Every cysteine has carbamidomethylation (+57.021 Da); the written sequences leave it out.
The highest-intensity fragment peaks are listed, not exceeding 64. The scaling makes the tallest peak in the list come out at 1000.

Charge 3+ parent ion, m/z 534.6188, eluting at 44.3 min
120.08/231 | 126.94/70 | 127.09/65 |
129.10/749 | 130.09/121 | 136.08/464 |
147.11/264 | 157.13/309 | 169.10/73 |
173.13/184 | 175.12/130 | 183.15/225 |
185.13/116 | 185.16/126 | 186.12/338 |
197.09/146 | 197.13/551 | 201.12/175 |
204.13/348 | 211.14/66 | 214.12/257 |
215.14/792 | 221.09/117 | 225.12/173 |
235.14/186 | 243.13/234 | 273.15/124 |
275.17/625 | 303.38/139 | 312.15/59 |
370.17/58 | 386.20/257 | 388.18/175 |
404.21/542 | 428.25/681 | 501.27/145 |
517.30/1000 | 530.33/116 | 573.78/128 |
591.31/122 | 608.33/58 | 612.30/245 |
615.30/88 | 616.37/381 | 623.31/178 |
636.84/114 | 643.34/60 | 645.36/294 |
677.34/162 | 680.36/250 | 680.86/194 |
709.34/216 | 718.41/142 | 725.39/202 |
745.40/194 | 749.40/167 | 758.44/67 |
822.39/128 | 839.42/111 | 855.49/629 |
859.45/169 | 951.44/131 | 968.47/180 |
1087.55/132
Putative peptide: ELSGKDINEVIEAGK, 99%
Mods: none
Theoretical neutral mass: 1600.8308 Da
Precursor error: +2.3 ppm
Intensity explained: 55%
Cleavages seen: 12 of 14
Source protein: Large ribosomal subunit protein P2 (rpp-2, A0A2B4S384)
Species: Stylophora pistillata
Fragment ions:
- 517.30: y5
- 215.14: a2
- 129.10: y1-H2O
- 275.17: y3
- 404.21: y4
- 616.37: y6
- 204.13: y2
- 186.12: y2-H2O
- 147.11: y1
- 386.20: y4-H2O
- 680.36: y13++
- 612.30: b6-H2O
- 243.13: b2
- 725.39: b7-H2O
- 745.40: y7
- 173.13: internal LS-CO
- 968.47: b9-H2O
- 388.18: internal SGKD
- 201.12: internal LS
- 225.12: b2-H2O
- 859.45: y8
- 1087.55: y10
- 273.15: internal SGK
- 591.31: b11-NH3++
- 130.09: y1-NH3
- 636.84: y12++
- 839.42: b8-H2O
- 312.15: b3-H2O
- 608.33: y11++

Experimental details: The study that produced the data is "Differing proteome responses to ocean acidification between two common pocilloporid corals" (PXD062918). This one is from Stylophora pistillata. Experimental condition: material: whole body tissue; treatment: seawater pCO2 ~940 ppm; time: 62 days; medium: seawater at 28 C; method: Q Exactive HF, label-free. Proteolysis: trypsin. Frag. method: HCD.